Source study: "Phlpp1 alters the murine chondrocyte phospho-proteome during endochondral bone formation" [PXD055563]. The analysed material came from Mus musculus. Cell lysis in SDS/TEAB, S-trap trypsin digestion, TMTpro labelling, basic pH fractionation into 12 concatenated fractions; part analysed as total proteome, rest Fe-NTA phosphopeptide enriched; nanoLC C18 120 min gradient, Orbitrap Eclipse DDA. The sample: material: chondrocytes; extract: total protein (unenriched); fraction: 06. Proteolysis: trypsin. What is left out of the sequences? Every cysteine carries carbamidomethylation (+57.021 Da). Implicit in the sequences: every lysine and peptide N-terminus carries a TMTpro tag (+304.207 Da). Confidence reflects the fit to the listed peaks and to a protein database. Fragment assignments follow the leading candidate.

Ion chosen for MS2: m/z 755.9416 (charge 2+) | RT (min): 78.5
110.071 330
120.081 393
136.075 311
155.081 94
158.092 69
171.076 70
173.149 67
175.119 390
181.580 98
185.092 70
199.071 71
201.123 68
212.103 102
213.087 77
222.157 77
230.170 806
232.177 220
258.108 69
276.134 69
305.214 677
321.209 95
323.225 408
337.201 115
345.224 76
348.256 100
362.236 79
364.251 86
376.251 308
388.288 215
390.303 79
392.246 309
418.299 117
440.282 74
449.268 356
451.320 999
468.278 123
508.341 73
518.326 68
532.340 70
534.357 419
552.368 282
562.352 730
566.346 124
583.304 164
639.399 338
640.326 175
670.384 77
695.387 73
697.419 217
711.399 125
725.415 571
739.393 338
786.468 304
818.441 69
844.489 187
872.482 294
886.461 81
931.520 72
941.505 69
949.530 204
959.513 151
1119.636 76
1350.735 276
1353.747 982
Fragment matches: 451.320 [y1 +K] | 552.368 [y2 +T] | 639.399 [y3 +S] | 786.468 [y4 +F] | 949.530 [y5 +Y] | 1119.636 [y7 +GL] | 392.246 [b1 +S] | 449.268 [b2 +G] | 562.352 [b3 +L] | 725.415 [b4 +Y] | 872.482 [b5 +F] | 959.513 [b6 +S] | 931.520 [y5-H2O] | 941.505 [b6-H2O] | 364.251 [a1] | 534.357 [a3] | 697.419 [a4] | 844.489 [a5] | 120.081 [imm F] | 136.075 [imm Y] | 305.214 [cleaved tag]
Proposed sequence: SGLYFSTK (confidence 99%)
Chemical formula: C58[13C]14H113N11[15N]4O19
Backbone bonds with an ion: 7 of 7
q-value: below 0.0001
Source protein: Growth factor receptor-bound protein 14 (Grb14, Q9JLM9)
Location: 259-266
Observed mass: 1509.869 Da
Order not shown by the fragments: none